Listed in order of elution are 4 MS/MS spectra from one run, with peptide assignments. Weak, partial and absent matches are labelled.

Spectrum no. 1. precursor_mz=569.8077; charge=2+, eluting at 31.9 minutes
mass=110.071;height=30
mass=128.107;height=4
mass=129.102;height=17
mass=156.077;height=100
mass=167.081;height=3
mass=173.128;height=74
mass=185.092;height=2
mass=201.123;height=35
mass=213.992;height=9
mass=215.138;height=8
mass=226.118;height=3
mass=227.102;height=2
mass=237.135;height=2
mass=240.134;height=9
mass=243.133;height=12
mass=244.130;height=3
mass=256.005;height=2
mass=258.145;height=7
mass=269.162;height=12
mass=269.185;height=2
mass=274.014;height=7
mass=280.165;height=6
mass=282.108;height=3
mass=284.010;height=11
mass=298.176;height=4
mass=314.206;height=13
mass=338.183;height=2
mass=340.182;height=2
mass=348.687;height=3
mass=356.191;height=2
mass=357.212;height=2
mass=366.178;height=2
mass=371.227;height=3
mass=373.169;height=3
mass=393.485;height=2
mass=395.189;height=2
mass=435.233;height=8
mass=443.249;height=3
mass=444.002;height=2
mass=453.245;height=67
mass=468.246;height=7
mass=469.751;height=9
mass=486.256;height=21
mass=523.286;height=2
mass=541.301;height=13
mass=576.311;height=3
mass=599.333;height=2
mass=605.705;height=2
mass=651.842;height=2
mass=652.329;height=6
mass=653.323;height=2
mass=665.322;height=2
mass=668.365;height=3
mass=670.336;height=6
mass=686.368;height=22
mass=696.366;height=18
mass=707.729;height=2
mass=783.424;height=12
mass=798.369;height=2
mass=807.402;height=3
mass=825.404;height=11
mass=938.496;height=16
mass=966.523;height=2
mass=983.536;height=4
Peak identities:
| m/z | ion |
|---|---|
| 110.071 | H immonium |
| 156.077 | y1 |
| 167.081 | internal PS-18 |
| 173.128 | a2 |
| 185.092 | internal PS |
| 201.123 | b2 |
| 215.138 | internal LE-28 |
| 240.134 | internal EK-18 |
| 243.133 | internal LE |
| 244.130 | internal KD |
| 258.145 | internal EK |
| 269.162 | y2 |
| 280.165 | internal PSI-18 |
| 298.176 | internal PSI |
| 314.206 | b3 |
| 338.183 | y3-18 |
| 348.687 | y6^2+ |
| 356.191 | y3 |
| 371.227 | internal LEK |
| 373.169 | internal EKD |
| 435.233 | y4-18 |
| 443.249 | b4 |
| 453.245 | y4 |
| 469.751 | y8^2+ |
| 486.256 | internal LEKD |
| 668.365 | b6-18 |
| 686.368 | b6 |
| 696.366 | y6 |
| 783.424 | b7 |
| 807.402 | y7-18 |
| 825.404 | y7 |
| 938.496 | y8 |
| 966.523 | b9-17 |
| 983.536 | b9 |
Candidate: SILEKDPSIH - near certain, 99%
PTMs: none | Protein match: Tetratricopeptide repeat protein 1 (TTC1, Q99614)

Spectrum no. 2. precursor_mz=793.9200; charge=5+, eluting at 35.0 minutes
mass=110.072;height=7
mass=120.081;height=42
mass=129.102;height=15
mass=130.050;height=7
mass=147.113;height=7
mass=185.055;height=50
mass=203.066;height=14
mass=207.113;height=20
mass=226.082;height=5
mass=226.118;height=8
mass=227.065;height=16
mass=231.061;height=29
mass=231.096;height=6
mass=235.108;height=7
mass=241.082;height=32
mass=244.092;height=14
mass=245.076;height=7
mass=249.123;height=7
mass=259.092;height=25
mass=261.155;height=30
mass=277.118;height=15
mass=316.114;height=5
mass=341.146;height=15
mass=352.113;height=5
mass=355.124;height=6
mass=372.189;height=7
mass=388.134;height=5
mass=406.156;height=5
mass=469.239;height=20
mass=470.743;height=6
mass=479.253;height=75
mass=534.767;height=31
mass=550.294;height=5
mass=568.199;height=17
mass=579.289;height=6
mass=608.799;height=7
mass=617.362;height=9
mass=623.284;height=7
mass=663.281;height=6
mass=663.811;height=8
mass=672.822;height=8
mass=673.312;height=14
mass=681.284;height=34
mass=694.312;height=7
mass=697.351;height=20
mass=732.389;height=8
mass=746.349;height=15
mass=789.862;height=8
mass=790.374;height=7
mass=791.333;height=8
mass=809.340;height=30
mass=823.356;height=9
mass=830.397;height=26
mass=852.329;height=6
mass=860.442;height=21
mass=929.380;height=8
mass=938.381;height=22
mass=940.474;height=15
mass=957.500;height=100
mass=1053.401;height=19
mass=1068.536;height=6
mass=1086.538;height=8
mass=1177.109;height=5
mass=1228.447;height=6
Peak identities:
| m/z | ion |
|---|---|
| 110.072 | H immonium |
| 120.081 | F immonium |
| 129.102 | y1-18 |
| 147.113 | y1 |
| 207.113 | internal SF-28 |
| 226.118 | internal PGA |
| 227.065 | b2-18 |
| 231.096 | internal EE-28 |
| 235.108 | internal SF |
| 241.082 | internal EE-18 |
| 244.092 | internal DQ |
| 245.076 | b2 |
| 249.123 | internal FE-28 |
| 259.092 | internal EE |
| 261.155 | y2 |
| 277.118 | internal FE |
| 316.114 | b3 |
| 341.146 | internal PGAD |
| 372.189 | y3-18 |
| 388.134 | internal EEE |
| 406.156 | internal FEE |
| 469.239 | internal PGADK |
| 470.743 | y9-17^2+ |
| 479.253 | y9^2+ |
| 534.767 | y10-18^2+ |
| 617.362 | y5 |
| 663.811 | y12-18^2+ |
| 672.822 | y12^2+ |
| 694.312 | b6 |
| 732.389 | y6 |
| 746.349 | y13^2+ |
| 789.862 | y14^2+ |
| 823.356 | b7 |
| 860.442 | y8 |
| 938.381 | b8 |
| 940.474 | y9-17 |
| 957.500 | y9 |
| 1068.536 | y10-18 |
| 1086.538 | y10 |
Candidate: DEAHLQEDQGEEEC[Carbamidomethyl]FHDC[Carbamidomethyl]SASFEEEPGADKVENK - very likely, 90%
PTMs: carbamidomethylation on C14 and carbamidomethylation on C18 | Protein match: Tetratricopeptide repeat protein 1 (TTC1, Q99614)

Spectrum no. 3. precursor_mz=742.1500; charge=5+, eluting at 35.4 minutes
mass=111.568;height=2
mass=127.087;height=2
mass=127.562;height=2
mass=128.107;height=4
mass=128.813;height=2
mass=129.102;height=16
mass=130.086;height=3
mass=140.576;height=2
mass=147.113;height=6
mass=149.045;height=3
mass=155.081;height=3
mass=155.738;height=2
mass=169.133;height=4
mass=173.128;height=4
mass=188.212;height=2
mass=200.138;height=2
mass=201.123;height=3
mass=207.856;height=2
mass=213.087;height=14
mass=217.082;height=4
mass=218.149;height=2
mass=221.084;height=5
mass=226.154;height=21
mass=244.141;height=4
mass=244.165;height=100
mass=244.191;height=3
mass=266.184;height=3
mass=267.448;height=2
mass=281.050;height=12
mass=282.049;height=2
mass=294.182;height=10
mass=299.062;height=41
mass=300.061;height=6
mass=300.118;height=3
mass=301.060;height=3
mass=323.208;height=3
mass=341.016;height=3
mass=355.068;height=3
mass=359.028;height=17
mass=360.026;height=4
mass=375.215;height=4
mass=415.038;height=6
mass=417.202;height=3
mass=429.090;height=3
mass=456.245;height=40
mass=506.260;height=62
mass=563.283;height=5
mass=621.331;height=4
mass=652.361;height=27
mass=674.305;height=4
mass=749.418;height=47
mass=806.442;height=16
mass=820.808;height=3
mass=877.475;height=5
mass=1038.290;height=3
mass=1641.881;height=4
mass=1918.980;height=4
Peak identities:
| m/z | ion |
|---|---|
| 127.087 | internal GP-28 |
| 129.102 | y1-18 |
| 130.086 | y1-17 |
| 147.113 | y1 |
| 155.081 | internal GP |
| 173.128 | internal VT-28 |
| 201.123 | internal VT |
| 213.087 | internal PD |
| 217.082 | internal SE |
| 226.154 | y2-18 |
| 244.165 | y2 |
| 294.182 | internal PPV |
| 375.215 | y7^2+ |
| 456.245 | y4 |
| 506.260 | internal PPVPD |
| 652.361 | y6 |
| 749.418 | y7 |
| 806.442 | y8 |
| 877.475 | y9 |
Candidate: [Acetyl]-KSENC[Carbamidomethyl]GVPEDLLNGLKVTDTQEAEC[Carbamidomethyl]AGPPVPDPK - toss-up, 55% / other - toss-up, 45%

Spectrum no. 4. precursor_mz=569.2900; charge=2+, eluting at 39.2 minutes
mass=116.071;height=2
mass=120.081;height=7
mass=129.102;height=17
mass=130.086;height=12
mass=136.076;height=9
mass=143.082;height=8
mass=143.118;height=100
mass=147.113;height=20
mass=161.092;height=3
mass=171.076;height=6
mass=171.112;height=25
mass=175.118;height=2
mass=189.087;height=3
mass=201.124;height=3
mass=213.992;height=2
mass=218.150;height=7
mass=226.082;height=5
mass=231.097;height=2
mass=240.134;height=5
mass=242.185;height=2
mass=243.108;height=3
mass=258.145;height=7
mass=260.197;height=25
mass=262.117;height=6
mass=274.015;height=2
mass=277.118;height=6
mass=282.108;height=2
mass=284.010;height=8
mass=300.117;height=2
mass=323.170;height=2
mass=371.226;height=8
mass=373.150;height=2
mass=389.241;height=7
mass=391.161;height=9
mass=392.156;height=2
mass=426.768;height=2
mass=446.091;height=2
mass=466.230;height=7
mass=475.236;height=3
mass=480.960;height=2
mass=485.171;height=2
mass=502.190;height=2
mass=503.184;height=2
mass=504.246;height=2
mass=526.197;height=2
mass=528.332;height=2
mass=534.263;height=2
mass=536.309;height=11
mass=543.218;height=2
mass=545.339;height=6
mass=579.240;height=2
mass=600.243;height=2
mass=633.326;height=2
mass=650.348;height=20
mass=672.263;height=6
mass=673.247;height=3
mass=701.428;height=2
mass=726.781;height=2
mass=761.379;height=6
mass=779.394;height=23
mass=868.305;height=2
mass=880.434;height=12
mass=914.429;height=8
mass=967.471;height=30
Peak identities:
| m/z | ion |
|---|---|
| 120.081 | F immonium |
| 129.102 | y1-18 |
| 130.086 | y1-17 |
| 143.118 | a2 |
| 147.113 | y1 |
| 161.092 | internal ST-28 |
| 171.076 | internal ST-18 |
| 171.112 | b2 |
| 189.087 | internal ST |
| 201.124 | internal LS |
| 231.097 | internal TE |
| 240.134 | b3-18 |
| 242.185 | y2-18 |
| 258.145 | b3 |
| 260.197 | y2 |
| 262.117 | internal NF |
| 277.118 | internal FQ[Deamidated] |
| 371.226 | y3-18 |
| 373.150 | internal ENF-18 |
| 389.241 | y3 |
| 391.161 | internal ENF |
| 475.236 | y8-18^2+ |
| 504.246 | internal NFQ[Deamidated]I |
| 536.309 | y4 |
| 633.326 | y5-17 |
| 650.348 | y5 |
| 761.379 | y6-18 |
| 779.394 | y6 |
| 880.434 | y7 |
| 967.471 | y8 |
Candidate: GLSTENFQ[Deamidated]IK - near certain, 99%
PTMs: deamidation on Q8 | Protein match: Tetratricopeptide repeat protein 1 (TTC1, Q99614)

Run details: Organism of origin: Homo sapiens. Peptides were fragmented with HCD.